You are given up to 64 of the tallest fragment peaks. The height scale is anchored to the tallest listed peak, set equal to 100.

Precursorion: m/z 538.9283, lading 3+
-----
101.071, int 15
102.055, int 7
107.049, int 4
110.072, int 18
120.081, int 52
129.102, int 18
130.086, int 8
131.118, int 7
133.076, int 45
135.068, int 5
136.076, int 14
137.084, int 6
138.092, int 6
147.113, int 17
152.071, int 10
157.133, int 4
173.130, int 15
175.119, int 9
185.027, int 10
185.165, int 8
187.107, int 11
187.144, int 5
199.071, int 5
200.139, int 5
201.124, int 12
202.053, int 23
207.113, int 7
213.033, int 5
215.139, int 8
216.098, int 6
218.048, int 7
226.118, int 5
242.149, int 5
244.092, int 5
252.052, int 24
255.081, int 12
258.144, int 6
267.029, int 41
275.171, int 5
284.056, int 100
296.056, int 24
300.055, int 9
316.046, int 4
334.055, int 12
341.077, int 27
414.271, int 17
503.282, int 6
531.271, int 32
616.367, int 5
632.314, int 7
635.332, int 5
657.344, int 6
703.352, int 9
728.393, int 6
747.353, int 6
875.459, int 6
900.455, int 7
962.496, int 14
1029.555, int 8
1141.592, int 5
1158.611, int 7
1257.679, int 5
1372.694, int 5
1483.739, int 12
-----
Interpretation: PSLHGAASFDTPQMR, favoured
Interpreted peaks:
ion	m/z
Q immonium	101.071
H immonium	110.072
F immonium	120.081
y1+	175.119
y4+	531.271
y5+	632.314
b8-H2O+	703.352
y6+	747.353

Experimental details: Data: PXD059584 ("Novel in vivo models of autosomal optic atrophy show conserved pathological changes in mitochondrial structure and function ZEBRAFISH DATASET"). Source species: Danio rerio. Conditions of this sample: material: larval heads. Protein cleavage by trypsin. The spectra were recorded on Q Exactive. Fragment m/z values are singly charged equivalents where a charge could be assigned, and as recorded otherwise.